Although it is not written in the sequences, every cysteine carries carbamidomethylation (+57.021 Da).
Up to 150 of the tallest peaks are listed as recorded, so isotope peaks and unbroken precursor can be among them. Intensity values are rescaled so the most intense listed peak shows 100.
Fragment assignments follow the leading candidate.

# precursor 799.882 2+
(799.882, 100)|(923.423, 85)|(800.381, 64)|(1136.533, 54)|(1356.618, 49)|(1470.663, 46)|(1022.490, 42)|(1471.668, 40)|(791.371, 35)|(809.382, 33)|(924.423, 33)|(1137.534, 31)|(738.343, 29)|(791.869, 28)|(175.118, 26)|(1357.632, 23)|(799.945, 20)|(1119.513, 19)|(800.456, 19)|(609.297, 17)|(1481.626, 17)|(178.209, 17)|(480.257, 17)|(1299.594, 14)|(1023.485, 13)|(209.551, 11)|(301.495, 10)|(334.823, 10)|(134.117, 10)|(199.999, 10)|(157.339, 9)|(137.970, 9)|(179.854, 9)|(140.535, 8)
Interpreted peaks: 175.118 is y_1, 480.257 is y_4, 609.297 is y_5, 738.343 is y_6, 791.371 is parent-NH3++, 791.869 is parent-NH3++ isotope, 799.882 is parent++, 800.381 is parent++ isotope, 809.382 is y_7, 923.423 is y_8, 924.423 is y_8 isotope, 1022.490 is y_9, 1023.485 is y_9 isotope, 1119.513 is b_10, 1136.533 is y_10, 1137.534 is y_10 isotope, 1299.594 is y_11, 1356.618 is y_12, 1357.632 is y_12 isotope, 1470.663 is y_13, 1471.668 is y_13 isotope
Putative peptide: KNGYNVNAEESAFR
Match probability: 99%
PTMs: none; Chemical formula: C68H103N21O24; Calculated mass: 1597.7485 Da; Share of listed intensity explained: 83%; Protein: Peptidase subfamily M48-like protein (Fjoh_0225, A5FNF7); Position in protein: 204-217; Order not fixed by the main ion series: S11-F13

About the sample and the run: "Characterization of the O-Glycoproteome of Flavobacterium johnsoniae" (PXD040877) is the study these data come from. Taxon: Flavobacterium johnsoniae UW101. The study characterises the O-glycoproteome of the gliding Bacteroidota bacterium Flavobacterium johnsoniae, identifying glycosylation sites and the major glycan structure. Cells were fractionated into membrane (cell envelope), soluble and culture fluid fractions. Each fraction was separated by SDS-PAGE into 12 bands and analysed. Experimental condition: strain: UW101; extract: SDS-PAGE gel bands, trypsin digest. Proteolysis was carried out with trypsin. Instrument for these spectra: Orbitrap Fusion Lumos.